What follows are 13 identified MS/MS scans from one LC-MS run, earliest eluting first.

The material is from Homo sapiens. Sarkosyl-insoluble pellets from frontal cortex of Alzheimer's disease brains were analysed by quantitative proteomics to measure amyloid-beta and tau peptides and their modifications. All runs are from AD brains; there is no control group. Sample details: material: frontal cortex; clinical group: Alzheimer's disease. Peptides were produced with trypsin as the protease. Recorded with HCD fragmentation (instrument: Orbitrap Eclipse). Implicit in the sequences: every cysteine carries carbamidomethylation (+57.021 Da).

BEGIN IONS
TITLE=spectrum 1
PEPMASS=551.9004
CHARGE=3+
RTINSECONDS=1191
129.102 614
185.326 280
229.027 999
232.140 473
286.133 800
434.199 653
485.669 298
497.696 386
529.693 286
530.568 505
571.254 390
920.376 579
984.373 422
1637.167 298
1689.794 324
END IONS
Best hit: SRAEM[Oxidation]YDDVHSDGR (90%)
Calculated monoisotopic mass: 1652.6849 Da
Intensity explained: 52%
Protein: SURP and G-patch domain-containing protein 2 (SUGP2, Q8IX01)
Organism: Homo sapiens
Labelled peaks: 232.140 [y2]; 286.133 [y5(2+)]; 434.199 [y4]; 530.568 [precursor-64(3+)]; 571.254 [y5]; 920.376 [b8-64]; 984.373 [b8]

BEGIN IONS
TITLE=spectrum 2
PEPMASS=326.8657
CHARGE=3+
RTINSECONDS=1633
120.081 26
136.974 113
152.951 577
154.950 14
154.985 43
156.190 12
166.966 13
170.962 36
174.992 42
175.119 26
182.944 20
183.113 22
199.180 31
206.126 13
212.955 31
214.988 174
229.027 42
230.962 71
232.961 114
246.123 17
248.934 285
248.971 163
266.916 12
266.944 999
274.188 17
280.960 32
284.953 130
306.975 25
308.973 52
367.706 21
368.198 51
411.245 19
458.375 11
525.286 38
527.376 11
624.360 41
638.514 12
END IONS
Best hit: LLQVNHVR (90%)
Calculated monoisotopic mass: 977.5770 Da
Intensity explained: 7%
Protein: Glutamate receptor-interacting protein 1 (GRIP1, Q9Y3R0)
Organism: Homo sapiens
Labelled peaks: 175.119 [y1]; 199.180 [a2]; 206.126 [y3(2+)]; 274.188 [y2]; 368.198 [y6-17(2+)]; 411.245 [y3]; 525.286 [y4]; 624.360 [y5]

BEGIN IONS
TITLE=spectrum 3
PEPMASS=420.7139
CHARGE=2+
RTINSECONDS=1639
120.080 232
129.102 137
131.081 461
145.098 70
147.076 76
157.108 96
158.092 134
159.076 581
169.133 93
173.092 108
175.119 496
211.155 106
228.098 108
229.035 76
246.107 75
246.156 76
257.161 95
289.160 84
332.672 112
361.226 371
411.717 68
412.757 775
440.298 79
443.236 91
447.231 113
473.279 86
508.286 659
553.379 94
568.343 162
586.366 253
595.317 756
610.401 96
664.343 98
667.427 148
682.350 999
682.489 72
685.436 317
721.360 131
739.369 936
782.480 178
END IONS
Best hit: TGSSFSVR (99%)
Calculated monoisotopic mass: 839.4137 Da
Intensity explained: 62%
Protein: Acyl-coenzyme A thioesterase 8 (ACOT8, O14734)
Organism: Homo sapiens
Labelled peaks: 120.080 [immonium F]; 131.081 [a2]; 157.108 [y1-18]; 158.092 [y1-17]; 159.076 [b2]; 175.119 [y1]; 228.098 [b3-18]; 246.107 [b3]; 257.161 [y2-17]; 289.160 [y5-18(2+)]; 332.672 [y6-18(2+)]; 508.286 [y4]; 595.317 [y5]; 664.343 [y6-18]; 682.350 [y6]; 721.360 [y7-18]; 739.369 [y7]
Another precursor seems to contribute: RVLALGGR (2+), giving 440.298 [b4]; 473.279 [y5]; 553.379 [b5]; 586.366 [y6]; 610.401 [b6]; 667.427 [b7]; 685.436 [y7]

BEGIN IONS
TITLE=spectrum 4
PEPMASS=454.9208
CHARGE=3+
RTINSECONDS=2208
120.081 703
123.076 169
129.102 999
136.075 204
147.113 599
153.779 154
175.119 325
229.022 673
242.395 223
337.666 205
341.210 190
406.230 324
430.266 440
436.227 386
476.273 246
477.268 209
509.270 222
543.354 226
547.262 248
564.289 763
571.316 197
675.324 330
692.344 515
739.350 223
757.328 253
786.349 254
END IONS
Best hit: KSTILQQQFNR (99%)
Calculated monoisotopic mass: 1361.7415 Da
Intensity explained: 42%
Protein: Talin-2 (TLN2, Q9Y4G6)
Organism: Homo sapiens
Labelled peaks: 120.081 [immonium F]; 175.119 [y1]; 430.266 [b4]; 436.227 [y3]; 543.354 [b5]; 547.262 [y4-17]; 564.289 [y4]; 675.324 [y5-17]; 692.344 [y5]

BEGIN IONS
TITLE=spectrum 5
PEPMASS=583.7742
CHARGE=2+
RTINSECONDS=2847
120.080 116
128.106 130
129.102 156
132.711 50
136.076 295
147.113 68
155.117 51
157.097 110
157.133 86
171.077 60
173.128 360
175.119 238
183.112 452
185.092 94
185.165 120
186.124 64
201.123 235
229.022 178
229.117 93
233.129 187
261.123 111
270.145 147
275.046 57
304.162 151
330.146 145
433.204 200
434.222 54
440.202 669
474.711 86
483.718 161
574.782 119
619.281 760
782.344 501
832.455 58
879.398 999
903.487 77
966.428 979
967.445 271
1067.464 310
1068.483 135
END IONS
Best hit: VTSPYWEER (99%)
Calculated monoisotopic mass: 1165.5404 Da
Intensity explained: 74%
Protein: Ubiquitin carboxyl-terminal hydrolase CYLD (CYLD, Q9NQC7)
Organism: Homo sapiens
Labelled peaks: 136.076 [immonium Y]; 157.097 [int(SP-28)]; 173.128 [a2]; 175.119 [y1]; 183.112 [b2-18]; 185.092 [int(SP)]; 201.123 [b2]; 233.129 [int(PY-28)]; 261.123 [int(PY)]; 270.145 [b3-18]; 304.162 [y2]; 433.204 [y3]; 440.202 [y6(2+)]; 474.711 [y7-18(2+)]; 483.718 [y7(2+)]; 619.281 [y4]; 782.344 [y5]; 879.398 [y6]; 966.428 [y7]

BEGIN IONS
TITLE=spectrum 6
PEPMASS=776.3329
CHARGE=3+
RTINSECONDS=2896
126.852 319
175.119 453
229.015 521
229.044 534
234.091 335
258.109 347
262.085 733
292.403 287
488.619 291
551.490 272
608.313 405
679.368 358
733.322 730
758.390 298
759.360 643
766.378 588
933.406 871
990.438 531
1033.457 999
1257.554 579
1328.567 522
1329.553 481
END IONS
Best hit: TCSLGEDVHASDSSDSAFQSAR (90%)
Calculated monoisotopic mass: 2325.9768 Da
Intensity explained: 56%
Protein: Prickle-like protein 1 (PRICKLE1, Q96MT3)
Organism: Homo sapiens
Labelled peaks: 175.119 [y1]; 234.091 [a2]; 262.085 [b2]; 608.313 [y5]; 733.322 [y14(2+)]; 766.378 [y7]; 933.406 [y18(2+)]; 1033.457 [y20(2+)]; 1257.554 [y12]; 1328.567 [y13]

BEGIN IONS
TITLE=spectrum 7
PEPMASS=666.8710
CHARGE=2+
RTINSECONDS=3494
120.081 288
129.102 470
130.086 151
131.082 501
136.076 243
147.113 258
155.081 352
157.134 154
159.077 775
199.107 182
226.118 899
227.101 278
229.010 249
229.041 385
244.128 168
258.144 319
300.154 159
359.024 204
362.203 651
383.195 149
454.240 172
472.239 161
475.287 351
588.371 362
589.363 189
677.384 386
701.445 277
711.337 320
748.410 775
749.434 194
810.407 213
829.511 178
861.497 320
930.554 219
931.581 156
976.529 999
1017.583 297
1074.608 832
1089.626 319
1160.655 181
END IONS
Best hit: AATLDLKSKEEK (90%)
Calculated monoisotopic mass: 1331.7296 Da
Intensity explained: 33%
Protein: Coiled-coil domain-containing protein 9 (CCDC9, Q9Y3X0)
Organism: Homo sapiens
Labelled peaks: 129.102 [y1-18]; 130.086 [y1-17]; 147.113 [y1]; 226.118 [b3-18]; 244.128 [b3]; 258.144 [y2-18]; 472.239 [b5]; 748.410 [y6]; 861.497 [y7]; 976.529 [y8]

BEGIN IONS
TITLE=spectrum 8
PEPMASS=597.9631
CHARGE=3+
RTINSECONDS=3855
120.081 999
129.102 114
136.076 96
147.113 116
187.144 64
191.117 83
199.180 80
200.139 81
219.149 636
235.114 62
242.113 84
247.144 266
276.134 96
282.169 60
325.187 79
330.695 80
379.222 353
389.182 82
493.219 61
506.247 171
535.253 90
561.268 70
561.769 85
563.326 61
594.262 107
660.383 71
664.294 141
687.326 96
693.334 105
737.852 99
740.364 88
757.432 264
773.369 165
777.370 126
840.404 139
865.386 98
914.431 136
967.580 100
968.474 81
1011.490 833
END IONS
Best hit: VFATSFQPHIEECVK (99%)
Calculated monoisotopic mass: 1790.8662 Da
Intensity explained: 65%
Protein: Protein unc-13 homolog A (UNC13A, Q9UPW8)
Organism: Homo sapiens
Labelled peaks: 120.081 [immonium F]; 129.102 [y1-18]; 147.113 [y1]; 219.149 [a2]; 247.144 [b2]; 276.134 [int(FQ)]; 389.182 [y3-17]; 506.247 [y8(2+)]; 535.253 [y4]; 561.268 [y9-18(2+)]; 561.769 [y9-17(2+)]; 664.294 [y5]; 687.326 [y11(2+)]; 737.852 [y12(2+)]; 773.369 [y13(2+)]; 777.370 [y6]; 914.431 [y7]; 1011.490 [y8]
Another precursor seems to contribute: LLQFVTGTCR (2+), giving 493.219 [y4]; 594.262 [y5]; 693.334 [y6]; 840.404 [y7]

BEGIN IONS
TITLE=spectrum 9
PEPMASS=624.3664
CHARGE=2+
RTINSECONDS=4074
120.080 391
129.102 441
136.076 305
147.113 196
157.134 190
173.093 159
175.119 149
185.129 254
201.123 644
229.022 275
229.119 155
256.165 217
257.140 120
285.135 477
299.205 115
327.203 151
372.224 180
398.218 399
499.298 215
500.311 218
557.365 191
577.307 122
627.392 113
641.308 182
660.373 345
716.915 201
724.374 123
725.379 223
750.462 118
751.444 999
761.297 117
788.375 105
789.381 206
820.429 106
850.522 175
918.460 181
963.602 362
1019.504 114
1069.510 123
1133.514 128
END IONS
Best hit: FHLVPPVSVPR (90%)
Calculated monoisotopic mass: 1246.7186 Da
Intensity explained: 32%
Protein: Membrane-associated phosphatidylinositol transfer protein 3 (PITPNM3, Q9BZ71)
Organism: Homo sapiens
Labelled peaks: 120.080 [immonium F]; 175.119 [y1]; 257.140 [a2]; 285.135 [b2]; 398.218 [b3]; 751.444 [y7]; 850.522 [y8]; 963.602 [y9]
Another precursor seems to contribute: LAAAILGGVDQIHIKPGAK (3+), giving 147.113 [y1]; 185.129 [b2]; 256.165 [b3]; 327.203 [b4]; 372.224 [y4]; 750.462 [y7]

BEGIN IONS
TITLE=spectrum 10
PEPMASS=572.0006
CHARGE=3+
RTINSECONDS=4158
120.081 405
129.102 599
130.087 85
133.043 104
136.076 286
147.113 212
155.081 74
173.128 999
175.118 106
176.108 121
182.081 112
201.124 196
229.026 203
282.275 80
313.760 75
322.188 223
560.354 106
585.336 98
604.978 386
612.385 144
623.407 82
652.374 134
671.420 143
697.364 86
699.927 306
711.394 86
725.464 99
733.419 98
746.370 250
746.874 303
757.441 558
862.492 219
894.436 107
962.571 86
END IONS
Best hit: SIDGPIRLPIVDKYK (90%)
Calculated monoisotopic mass: 1712.9825 Da
Intensity explained: 48%
Protein: Eukaryotic peptide chain release factor GTP-binding subunit ERF3B (GSPT2, Q8IYD1)
Organism: Homo sapiens
Labelled peaks: 129.102 [y1-18]; 130.087 [y1-17]; 136.076 [immonium Y]; 147.113 [y1]; 155.081 [int(GP)]; 173.128 [a2]; 201.124 [b2]; 671.420 [y11(2+)]; 699.927 [y12(2+)]; 757.441 [y13(2+)]

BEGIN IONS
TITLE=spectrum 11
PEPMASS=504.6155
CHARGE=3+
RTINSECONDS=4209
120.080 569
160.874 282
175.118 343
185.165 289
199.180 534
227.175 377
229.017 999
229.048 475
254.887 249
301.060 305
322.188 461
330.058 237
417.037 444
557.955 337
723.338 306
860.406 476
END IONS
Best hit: LLAILQHSAQDFR (90%)
Calculated monoisotopic mass: 1510.8256 Da
Intensity explained: 46%
Protein: Cullin-9 (CUL9, Q8IWT3)
Organism: Homo sapiens
Labelled peaks: 120.080 [immonium F]; 175.118 [y1]; 199.180 [a2]; 227.175 [b2]; 322.188 [y2]; 723.338 [y6]; 860.406 [y7]

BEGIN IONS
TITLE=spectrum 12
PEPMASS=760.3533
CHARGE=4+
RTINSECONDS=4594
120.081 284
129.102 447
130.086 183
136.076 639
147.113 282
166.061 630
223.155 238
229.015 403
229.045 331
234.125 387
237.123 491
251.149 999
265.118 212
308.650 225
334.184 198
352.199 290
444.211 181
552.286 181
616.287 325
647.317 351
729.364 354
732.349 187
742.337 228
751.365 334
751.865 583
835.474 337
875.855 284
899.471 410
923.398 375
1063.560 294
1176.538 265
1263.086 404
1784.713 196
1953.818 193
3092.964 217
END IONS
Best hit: IHTYSSPTFCDHCGSLLYGLIHQGM[Oxidation]K (90%)
Calculated monoisotopic mass: 3037.3885 Da
Intensity explained: 58%
Protein: Protein kinase C beta type (PRKCB, P05771)
Organism: Homo sapiens
Labelled peaks: 120.081 [immonium F]; 129.102 [y1-18]; 130.086 [y1-17]; 136.076 [immonium Y]; 147.113 [y1]; 223.155 [a2]; 237.123 [int(TY-28)]; 251.149 [b2]; 265.118 [int(TY)]; 308.650 [y5(2+)]; 334.184 [b3-18]; 352.199 [b3]; 444.211 [b8(2+)]; 552.286 [y5-64]; 616.287 [y5]; 729.364 [y6]; 835.474 [y8-64]; 875.855 [b15(2+)]; 899.471 [y8]; 923.398 [b16-18(2+)]

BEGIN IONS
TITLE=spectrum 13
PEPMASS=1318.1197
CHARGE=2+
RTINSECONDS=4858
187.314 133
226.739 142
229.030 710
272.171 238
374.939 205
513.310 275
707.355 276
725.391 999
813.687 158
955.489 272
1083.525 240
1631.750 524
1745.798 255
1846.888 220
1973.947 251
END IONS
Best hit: AM[Oxidation]SSVGIQTISDCSVQTEPDQLPR (90%)
Calculated monoisotopic mass: 2634.2265 Da
Intensity explained: 57%
Protein: Protein bassoon (BSN, Q9UPA5)
Organism: Homo sapiens
Labelled peaks: 272.171 [y2]; 513.310 [y4]; 725.391 [y6]; 955.489 [y8]; 1083.525 [y9]; 1631.750 [y14]; 1973.947 [y17]